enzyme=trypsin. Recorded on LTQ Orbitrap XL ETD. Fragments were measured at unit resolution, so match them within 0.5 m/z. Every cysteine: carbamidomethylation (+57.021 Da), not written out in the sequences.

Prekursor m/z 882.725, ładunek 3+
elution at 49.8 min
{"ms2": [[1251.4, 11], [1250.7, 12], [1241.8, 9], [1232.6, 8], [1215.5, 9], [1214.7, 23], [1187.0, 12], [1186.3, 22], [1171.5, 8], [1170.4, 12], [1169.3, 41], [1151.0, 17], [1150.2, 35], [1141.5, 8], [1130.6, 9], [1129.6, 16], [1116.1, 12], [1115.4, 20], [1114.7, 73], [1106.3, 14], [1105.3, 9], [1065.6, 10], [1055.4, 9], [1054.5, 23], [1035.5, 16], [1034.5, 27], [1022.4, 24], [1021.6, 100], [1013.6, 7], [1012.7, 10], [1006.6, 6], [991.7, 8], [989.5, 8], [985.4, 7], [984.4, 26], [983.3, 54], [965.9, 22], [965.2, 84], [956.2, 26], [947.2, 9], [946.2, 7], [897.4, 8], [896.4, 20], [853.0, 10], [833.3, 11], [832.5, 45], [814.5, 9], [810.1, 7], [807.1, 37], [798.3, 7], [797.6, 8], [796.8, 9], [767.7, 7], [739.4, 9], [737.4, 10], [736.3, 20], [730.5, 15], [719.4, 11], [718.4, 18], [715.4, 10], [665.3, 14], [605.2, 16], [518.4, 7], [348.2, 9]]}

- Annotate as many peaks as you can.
  518.4 [y4], 665.3 [y5], 736.3 [y6], 896.4 [y7], 983.3 [y8], 1054.5 [y9], 1169.3 [y10], 807.1 [y15^2], 965.2 [y17^2], 1021.6 [y18^2], 1114.7 [y19^2], 1150.2 [y20^2], 1214.7 [y21^2], 810.1 [y21^3], 348.2 [b3], 605.2 [b5], 718.4 [b6], 1034.5 [b8], 1232.6 [b10], 739.4 [b13^2], 796.8 [b14^2], 832.5 [b15^2], 991.7 [b18^2], 1129.6 [b20^2], 1186.3 [b21^2], 1250.7 [b22^2], 730.5 [b13-H2O^2], 719.4 [b6 13C], 737.4 [y6 13C], 897.4 [y7 13C], 984.4 [y8 13C], 1035.5 [b8 13C], 1055.4 [y9 13C], 1170.4 [y10 13C]

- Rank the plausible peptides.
  AFEAWLCRPTSSADASCAM[Oxidation]EIEK
How sure: secure, 99%

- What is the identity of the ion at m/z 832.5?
  m/z 832.5 is labelled b15^2, which refers to the first 15 residues (AFEAWLCRPTSSADA), charge 2+.

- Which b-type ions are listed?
  b3, b5, b6, b8, b10, b13, b14, b15, b18, b20, b21 and b22.